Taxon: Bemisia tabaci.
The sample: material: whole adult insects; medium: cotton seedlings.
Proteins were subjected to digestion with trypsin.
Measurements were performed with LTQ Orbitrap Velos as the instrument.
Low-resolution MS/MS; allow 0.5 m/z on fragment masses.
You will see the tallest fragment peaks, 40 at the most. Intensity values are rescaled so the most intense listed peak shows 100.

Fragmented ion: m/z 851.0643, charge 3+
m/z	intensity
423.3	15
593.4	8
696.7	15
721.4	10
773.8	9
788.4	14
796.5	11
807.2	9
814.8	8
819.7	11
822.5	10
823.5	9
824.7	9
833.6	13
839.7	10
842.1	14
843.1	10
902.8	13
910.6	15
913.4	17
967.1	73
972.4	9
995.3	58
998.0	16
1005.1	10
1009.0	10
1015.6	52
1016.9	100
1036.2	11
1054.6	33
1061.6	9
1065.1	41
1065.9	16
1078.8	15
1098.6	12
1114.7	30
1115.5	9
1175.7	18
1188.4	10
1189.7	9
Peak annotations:
y6: 721.4
y9 +AIM: 1036.2
y15^2: 819.7
y20^2: 1054.6
y21^2 +S: 1098.6
b9: 842.1
b10 +A: 913.4
b21^2: 1015.6
b22^2 +V: 1065.1
b23^2 +V: 1114.7
ID: NAAVSGNLDAPEGGFDAIMQAVVC[Methylthio]R - 90%
Molecular formula: C106H171N31O36S3; Theoretical neutral mass: 2550.1665 Da; Matched intensity: 30%; Cleavages seen: 9 of 24; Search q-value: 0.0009; Protein: Integrin beta (BEMITA_LOCUS1688, A0A9P0CAQ6); Organism: Bemisia tabaci